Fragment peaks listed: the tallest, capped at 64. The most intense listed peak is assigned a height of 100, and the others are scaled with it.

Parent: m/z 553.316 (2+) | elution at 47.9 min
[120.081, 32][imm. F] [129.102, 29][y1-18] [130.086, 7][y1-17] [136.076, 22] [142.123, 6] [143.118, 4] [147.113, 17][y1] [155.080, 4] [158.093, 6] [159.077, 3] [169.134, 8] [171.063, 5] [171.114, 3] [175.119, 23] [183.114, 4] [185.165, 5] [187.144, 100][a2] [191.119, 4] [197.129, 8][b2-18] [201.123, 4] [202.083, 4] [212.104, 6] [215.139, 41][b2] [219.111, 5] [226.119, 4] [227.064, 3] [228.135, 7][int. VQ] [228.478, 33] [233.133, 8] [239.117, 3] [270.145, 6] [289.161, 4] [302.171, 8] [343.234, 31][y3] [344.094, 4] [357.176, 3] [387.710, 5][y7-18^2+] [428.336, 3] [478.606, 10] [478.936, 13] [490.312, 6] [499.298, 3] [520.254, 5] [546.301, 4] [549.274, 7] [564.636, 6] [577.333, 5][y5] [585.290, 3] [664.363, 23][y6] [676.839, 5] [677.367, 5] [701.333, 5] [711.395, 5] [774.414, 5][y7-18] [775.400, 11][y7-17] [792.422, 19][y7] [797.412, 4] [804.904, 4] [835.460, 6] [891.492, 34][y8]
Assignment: TIVQSSFPVK
P(correct): 99%
Modifications: none
Formula: C51H84N12O15
Calculated mass: 1104.6179 Da
Share of listed intensity explained: 57%
Bond coverage: 6 of 9
Source protein: Integrator complex subunit 8 (INTS8, Q75QN2)
Residues: 153-162
Organism: Homo sapiens
Order taken from the database: T1-I2, S6-F7, P8-V9

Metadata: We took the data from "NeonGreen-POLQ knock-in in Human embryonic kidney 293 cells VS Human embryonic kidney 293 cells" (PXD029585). Species: Homo sapiens. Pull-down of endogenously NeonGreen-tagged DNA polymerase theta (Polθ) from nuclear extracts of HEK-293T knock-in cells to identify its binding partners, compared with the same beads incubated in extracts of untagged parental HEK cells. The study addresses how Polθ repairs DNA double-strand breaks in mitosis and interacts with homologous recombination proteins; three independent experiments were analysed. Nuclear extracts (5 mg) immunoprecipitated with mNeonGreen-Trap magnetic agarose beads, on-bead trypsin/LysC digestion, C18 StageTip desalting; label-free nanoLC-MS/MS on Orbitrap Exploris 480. Conditions of this sample: strain: HEK-293T; material: nuclear extract; extract: mNeonGreen-Trap immunoprecipitation. Enzyme used for proteolysis: trypsin. MS2 spectra: HCD, acquired on Orbitrap Exploris 480.